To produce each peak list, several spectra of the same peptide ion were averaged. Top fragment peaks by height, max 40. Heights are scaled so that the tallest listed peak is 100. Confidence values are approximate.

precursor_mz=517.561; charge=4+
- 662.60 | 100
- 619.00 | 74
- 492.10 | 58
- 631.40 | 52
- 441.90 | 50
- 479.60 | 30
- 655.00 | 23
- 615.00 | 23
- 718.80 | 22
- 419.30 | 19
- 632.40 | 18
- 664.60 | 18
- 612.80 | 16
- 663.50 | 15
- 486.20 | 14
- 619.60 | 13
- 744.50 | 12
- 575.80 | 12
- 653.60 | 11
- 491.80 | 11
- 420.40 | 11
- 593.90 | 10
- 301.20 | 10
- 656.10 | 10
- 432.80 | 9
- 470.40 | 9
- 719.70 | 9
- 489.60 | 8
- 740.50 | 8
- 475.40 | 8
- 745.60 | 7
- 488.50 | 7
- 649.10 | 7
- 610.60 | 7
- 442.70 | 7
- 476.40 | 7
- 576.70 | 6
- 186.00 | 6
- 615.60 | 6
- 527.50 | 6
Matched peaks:
b11++: 662.60
y15+++: 619.00
y5: 631.40
y10++: 615.00
y3: 419.30
y5 13C: 632.40
y11++: 664.60
y12+++: 486.20
y6: 744.50
b11-H2O++: 653.60
b10++: 593.90
b6: 740.50
y6 13C: 745.60
Leading candidate: NVERIKVYLAHLIVFPR [99%]
Elemental formula: C98H159N27O22 | Calculated monoisotopic mass: 2066.2153 Da | Intensity explained: 49% | Cleavages seen: 8 of 16 | Organism: Schizosaccharomyces pombe | Stretches of unproven order: N1-V2, E3-I5, Y8-A10, I13-V14, F15-R17

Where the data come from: The sample was sourced from Schizosaccharomyces pombe. Fragmentation was carried out by CID. Expect fragment mass errors of up to 0.5 m/z.